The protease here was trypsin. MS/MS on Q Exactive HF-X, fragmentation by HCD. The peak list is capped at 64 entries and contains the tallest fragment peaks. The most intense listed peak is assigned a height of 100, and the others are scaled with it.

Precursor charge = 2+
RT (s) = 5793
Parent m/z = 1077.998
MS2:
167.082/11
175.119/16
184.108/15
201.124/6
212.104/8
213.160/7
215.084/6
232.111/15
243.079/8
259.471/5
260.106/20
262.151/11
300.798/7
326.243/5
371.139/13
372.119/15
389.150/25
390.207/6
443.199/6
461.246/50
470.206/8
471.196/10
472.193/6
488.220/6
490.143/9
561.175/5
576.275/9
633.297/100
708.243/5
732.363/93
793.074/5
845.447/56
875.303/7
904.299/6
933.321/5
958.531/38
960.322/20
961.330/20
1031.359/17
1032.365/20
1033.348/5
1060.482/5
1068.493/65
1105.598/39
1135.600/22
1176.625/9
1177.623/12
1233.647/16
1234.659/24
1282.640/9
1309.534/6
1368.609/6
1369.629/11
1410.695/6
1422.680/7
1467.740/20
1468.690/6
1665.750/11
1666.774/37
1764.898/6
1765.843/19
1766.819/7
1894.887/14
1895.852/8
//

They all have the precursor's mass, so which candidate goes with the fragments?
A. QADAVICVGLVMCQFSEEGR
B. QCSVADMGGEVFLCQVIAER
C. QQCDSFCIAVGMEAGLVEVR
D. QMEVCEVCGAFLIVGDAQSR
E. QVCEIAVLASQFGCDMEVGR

(D)
Count of matched b and y ions: 2 for A, 3 for B, 1 for C, 15 for D and 1 for E.

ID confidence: 99%
Fragment assignments: y1 at 175.119, int IV at 213.160, a2 at 232.111, b2-NH3 at 243.079, b2 at 260.106, y2 at 262.151, int LIV at 326.243, b3-H2O at 371.139, b3-NH3 at 372.119, b3 at 389.150, y3 at 390.207, y4 at 461.246, b4-H2O at 470.206, b4-NH3 at 471.196, b4 at 488.220, y5 at 576.275, y6 at 633.297, y7 at 732.363, y8 at 845.447, y9 at 958.531, y10 at 1105.598, y11 at 1176.625, y11 13C at 1177.623, y12 at 1233.647, y12 13C at 1234.659